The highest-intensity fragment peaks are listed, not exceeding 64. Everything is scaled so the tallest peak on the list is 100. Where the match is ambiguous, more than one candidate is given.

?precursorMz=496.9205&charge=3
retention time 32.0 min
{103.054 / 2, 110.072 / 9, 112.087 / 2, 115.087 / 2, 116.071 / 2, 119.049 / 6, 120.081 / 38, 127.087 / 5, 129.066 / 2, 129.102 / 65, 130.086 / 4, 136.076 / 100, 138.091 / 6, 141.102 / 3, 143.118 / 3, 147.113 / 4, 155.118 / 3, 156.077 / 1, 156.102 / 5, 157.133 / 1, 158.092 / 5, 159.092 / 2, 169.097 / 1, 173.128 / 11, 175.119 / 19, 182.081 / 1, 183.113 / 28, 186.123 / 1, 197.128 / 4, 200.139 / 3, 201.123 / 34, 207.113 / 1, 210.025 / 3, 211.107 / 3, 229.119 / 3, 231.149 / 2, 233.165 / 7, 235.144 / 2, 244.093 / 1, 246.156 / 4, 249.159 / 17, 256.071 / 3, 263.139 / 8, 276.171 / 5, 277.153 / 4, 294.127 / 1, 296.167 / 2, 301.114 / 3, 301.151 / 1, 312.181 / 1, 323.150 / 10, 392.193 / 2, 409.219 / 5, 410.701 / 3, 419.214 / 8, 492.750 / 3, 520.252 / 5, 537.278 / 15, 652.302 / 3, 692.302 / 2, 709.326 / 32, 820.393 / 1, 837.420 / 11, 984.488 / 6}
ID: EVYLFKGDQYAR
Confidence: almost certain, 99%
Formula: C69H101N17O20 | Calculated mass: 1487.7409 Da | Mass error: -0.8 ppm | Explained intensity: 63% | Bonds covered: 9 of 11 | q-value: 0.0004 | Observed mass: 1487.740 Da
Fragment ions: y1 175.12, y2 246.16, y3 409.22, y4 537.28, y5 652.30, y6 709.33, y7 837.42, y7 2+ 419.21, y8 984.49, y8 2+ 492.75, b2 229.12, y1-NH3 158.09, y3-NH3 392.19, y4-NH3 520.25, y6-NH3 692.30, y7-NH3 820.39, y7-NH3 2+ 410.70, b2-H2O 211.11, a2 201.12, int KG 186.12, int VY-CO 235.14, int DQ 244.09, int YL-CO 249.16, int VY 263.14, int FK 276.17, int YL 277.15, int GDQ 301.11, int KGD 301.15, immonium R-NH3 112.09, immonium F 120.08, immonium Y 136.08

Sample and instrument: Digestion protease: trypsin. Fragmented by HCD.